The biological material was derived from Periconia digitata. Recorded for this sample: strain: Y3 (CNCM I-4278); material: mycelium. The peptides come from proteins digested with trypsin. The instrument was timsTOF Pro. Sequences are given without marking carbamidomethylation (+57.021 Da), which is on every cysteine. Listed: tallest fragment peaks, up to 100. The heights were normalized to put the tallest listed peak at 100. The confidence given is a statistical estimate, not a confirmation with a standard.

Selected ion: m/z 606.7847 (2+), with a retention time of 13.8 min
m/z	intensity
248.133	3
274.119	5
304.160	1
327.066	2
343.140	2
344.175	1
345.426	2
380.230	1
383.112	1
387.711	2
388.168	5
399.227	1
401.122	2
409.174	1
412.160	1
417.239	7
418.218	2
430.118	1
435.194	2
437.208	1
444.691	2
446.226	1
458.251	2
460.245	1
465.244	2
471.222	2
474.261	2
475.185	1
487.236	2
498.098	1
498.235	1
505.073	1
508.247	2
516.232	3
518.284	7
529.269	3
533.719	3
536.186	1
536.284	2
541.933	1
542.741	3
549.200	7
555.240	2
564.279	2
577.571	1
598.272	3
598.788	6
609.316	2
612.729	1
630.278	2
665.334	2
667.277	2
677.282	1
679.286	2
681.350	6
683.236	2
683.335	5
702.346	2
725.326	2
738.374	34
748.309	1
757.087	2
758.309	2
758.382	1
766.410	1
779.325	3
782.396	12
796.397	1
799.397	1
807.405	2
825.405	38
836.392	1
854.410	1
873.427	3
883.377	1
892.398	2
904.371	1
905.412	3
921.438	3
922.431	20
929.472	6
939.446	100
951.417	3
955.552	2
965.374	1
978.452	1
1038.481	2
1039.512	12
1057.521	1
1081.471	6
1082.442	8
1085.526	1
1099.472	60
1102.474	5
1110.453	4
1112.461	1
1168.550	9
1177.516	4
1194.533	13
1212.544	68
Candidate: LCNSGYTIER
Probability correct: 0.99
Molecular formula: C50H81N15O18S | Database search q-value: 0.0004 | Protein's organism: Periconia digitata | Observed mass: 1211.555 Da | Termini: one end was not made by the enzyme | Residues whose order the peaks leave open: E9-R10
Explained peaks:
- b2, 274.119
- y2, 304.160
- b3, 388.168
- y3-H2O, 399.227
- y3, 417.239
- b4, 475.185
- y4, 518.284
- precursor-NH3^2+, 598.272
- y5, 681.350
- y6, 738.374
- y7-H2O, 807.405
- y7, 825.405
- y8-H2O, 921.438
- y8-NH3, 922.431
- y8, 939.446
- y9-H2O, 1081.471
- y9-NH3, 1082.442
- y9, 1099.472